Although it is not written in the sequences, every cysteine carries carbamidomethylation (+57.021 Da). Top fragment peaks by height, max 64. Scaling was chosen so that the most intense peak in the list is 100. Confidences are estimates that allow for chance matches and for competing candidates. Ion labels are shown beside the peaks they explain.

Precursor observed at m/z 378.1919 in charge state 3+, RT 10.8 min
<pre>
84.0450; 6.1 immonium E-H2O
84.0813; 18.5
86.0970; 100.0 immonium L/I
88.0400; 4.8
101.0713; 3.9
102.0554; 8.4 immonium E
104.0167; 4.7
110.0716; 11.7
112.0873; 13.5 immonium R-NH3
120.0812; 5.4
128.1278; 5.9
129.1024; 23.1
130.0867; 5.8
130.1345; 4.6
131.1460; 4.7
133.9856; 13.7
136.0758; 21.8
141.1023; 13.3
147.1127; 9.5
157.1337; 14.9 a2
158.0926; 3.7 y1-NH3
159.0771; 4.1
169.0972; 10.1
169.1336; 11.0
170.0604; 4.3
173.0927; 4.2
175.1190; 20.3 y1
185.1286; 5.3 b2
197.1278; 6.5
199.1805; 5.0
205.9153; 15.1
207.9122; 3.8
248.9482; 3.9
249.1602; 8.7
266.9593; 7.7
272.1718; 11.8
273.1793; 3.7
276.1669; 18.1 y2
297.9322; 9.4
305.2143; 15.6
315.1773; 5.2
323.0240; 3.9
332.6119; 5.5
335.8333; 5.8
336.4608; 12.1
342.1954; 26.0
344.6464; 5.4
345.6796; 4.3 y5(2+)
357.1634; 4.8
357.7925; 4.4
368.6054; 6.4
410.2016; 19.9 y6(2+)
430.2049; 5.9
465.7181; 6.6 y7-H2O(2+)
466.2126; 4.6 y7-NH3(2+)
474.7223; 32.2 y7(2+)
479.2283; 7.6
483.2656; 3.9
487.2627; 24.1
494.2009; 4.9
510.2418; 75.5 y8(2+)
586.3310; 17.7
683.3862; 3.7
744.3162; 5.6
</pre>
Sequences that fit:
1) LAEEREETR 99%
Mods: none
Molecular formula: C45H77N15O19
Intensity explained: 44%
Cleavages seen: 6 of 8
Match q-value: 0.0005
Source protein: Microprocessor complex subunit DGCR8 (DGCR8, Q8WYQ5)
Location: 742-750
Organism: Homo sapiens

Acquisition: Sample source (organism): Homo sapiens. Recorded for this sample: treatment: bait: biotinylated LINC00955 RNA probe. The peptides come from proteins digested with trypsin. These are HCD spectra acquired on Q Exactive HF.